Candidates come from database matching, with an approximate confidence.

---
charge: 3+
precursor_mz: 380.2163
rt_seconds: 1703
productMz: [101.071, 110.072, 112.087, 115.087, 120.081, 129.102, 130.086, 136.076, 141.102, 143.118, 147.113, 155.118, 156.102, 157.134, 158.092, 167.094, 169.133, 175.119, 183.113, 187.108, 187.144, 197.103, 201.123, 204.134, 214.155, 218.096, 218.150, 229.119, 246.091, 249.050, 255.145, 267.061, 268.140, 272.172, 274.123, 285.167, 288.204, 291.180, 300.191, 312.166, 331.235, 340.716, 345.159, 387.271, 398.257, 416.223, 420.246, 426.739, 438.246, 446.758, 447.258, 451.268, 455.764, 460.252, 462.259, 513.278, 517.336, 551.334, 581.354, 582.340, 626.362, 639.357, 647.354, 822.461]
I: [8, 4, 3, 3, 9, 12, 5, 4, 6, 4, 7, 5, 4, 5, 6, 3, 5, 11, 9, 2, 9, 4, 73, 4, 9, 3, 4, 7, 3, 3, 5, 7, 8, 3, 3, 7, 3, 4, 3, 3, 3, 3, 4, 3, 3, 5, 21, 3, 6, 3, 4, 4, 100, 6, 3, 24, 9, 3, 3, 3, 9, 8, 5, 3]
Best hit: DLAGRLPSGPR (99%)
Modifications: none
Elemental formula: C48H83N17O15
Share of listed intensity explained: 55%
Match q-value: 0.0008
Precursor neutral mass: 1137.627 Da
Residues the ladder does not order: D1-L2, G4-R5, S8-G9
Matched peaks: 112.087 (immonium R-NH3); 158.092 (y1-NH3); 175.119 (y1); 201.123 (a2); 229.119 (b2); 255.145 (y2-NH3); 272.172 (y2); 285.167 (internal-AGR); 312.166 (y3-NH3); 416.223 (y4); 420.246 (y8(2+)); 446.758 (y9-H2O(2+)); 455.764 (y9(2+)); 513.278 (b5); 626.362 (b6); 822.461 (y8-NH3)

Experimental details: This sample is of Equus caballus origin. Embryo samples concentrated on 10K Amicon filters, short SDS-PAGE, in-gel reduction, alkylation, LysC and trypsin digestion; nano-LC on a 50 cm C18 EasySpray column coupled to a Q Exactive HF-X, data-dependent acquisition, MaxQuant analysis. Sample conditions: material: embryo (conceptus). Protease for the digest: trypsin. Fragmented by HCD.